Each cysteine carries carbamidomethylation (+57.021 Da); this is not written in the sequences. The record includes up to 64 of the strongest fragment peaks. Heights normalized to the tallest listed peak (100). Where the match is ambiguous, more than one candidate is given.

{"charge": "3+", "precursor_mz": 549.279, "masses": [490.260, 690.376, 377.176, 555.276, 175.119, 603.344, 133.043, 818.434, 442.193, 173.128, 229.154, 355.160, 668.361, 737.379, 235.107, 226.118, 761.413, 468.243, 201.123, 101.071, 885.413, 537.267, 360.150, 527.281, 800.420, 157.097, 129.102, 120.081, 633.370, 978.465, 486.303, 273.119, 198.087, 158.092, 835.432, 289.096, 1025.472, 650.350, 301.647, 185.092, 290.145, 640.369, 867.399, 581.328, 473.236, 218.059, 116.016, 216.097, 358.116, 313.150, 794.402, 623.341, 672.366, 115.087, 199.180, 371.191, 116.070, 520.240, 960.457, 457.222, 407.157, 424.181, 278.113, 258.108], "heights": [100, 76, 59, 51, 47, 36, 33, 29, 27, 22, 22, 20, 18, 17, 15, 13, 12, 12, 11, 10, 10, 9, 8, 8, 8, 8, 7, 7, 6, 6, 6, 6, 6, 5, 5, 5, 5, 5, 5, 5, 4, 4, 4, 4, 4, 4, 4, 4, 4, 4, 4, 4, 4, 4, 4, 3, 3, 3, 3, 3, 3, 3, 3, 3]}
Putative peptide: SPQELLCGASLLSDR, probability 0.95; or SPQELLCGASLISDR, probability 0.05
Leucine and isoleucine cannot be told apart here.
Modified residues: only the fixed ones; Matched intensity: 85%; Neutral mass: 1644.815 Da; Residues whose order the peaks leave open: S1-P2
Annotated peaks, taking the likeliest candidate: 490.260 is y4; 690.376 is y6; 377.176 is y3; 555.276 is b5; 175.119 is y1; 603.344 is y5; 133.043 is imm(C(cam)); 818.434 is y8; 442.193 is b4; 173.128 is SL-28 internal; 355.160 is PQE internal; 668.361 is b6; 226.118 is PQ internal; 761.413 is y7; 468.243 is PQEL internal; 201.123 is SL internal; 101.071 is imm(Q); 885.413 is b8; 537.267 is b5-18; 360.150 is y3-17; 527.281 is a5; 800.420 is y8-18; 157.097 is a2; 978.465 is y9; 273.119 is y2-17; 198.087 is GAS-18 internal; 158.092 is y1-17; 289.096 is CGA internal; 1025.472 is b10-18; 650.350 is b6-18; 185.092 is b2; 290.145 is y2; 640.369 is a6; 867.399 is b8-18; 581.328 is PQELL internal; 473.236 is y4-17; 218.059 is CG internal; 216.097 is GAS internal; 313.150 is b3; 672.366 is y6-18; 371.191 is QEL internal; 960.457 is y9-18; 424.181 is b4-18; 258.108 is QE internal

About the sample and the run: The sample material stems from Xenopus laevis. The peptides come from proteins digested with trypsin. The mass spectrometer used for acquisition was Q Exactive HF-X. These are deconvoluted peaks, so an ion of higher charge, the precursor included, can appear at its 1+ m/z.